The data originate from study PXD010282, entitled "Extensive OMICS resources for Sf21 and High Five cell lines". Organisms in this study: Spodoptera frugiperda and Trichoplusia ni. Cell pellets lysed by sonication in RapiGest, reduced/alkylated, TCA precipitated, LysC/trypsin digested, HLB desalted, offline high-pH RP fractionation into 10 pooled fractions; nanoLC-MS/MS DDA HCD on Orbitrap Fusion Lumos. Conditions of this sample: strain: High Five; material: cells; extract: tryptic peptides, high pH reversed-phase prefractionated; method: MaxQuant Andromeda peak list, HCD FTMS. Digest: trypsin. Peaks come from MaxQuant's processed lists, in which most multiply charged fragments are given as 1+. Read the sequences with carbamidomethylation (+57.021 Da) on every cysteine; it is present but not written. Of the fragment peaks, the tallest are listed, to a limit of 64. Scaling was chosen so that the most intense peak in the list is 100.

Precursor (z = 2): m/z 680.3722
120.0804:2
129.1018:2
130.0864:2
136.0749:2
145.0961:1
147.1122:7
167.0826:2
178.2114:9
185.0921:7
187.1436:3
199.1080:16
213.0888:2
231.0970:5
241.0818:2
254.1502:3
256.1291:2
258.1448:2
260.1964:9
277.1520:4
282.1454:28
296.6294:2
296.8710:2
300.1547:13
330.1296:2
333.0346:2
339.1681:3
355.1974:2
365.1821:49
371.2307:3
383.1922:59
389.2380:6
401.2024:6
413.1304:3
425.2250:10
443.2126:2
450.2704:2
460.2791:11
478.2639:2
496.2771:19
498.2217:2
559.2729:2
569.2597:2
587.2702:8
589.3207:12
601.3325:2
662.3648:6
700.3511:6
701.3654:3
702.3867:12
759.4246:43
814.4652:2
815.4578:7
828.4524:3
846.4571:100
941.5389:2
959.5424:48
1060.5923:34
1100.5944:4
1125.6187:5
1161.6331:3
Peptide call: [Formyl]-VATTLSGLEAELK
Estimated probability: 0.90
Precursor mass error: +0.4 ppm
Matched intensity: 70%
Cleavages seen: 10 of 12
From protein: arginine kinase (LOC113501645, A0A7E5WD74)
Residues: 181-193
Taxon: Trichoplusia ni
Neutral mass: 1358.730 Da
Interpreted peaks:
129.1018,y1-H2O
130.0864,y1-NH3
147.1122,y1
199.1080,b2
258.1448,int. LSG
260.1964,y2
282.1454,b3-H2O
300.1547,b3
330.1296,int. EAE
371.2307,y3-H2O
383.1922,b4-H2O
389.2380,y3
401.2024,b4
443.2126,int. LEAE
460.2791,y4
496.2771,b5-H2O
589.3207,y5
759.4246,y7
828.4524,y8-H2O
846.4571,y8
941.5389,y9-H2O
959.5424,y9
1060.5923,y10
1161.6331,y11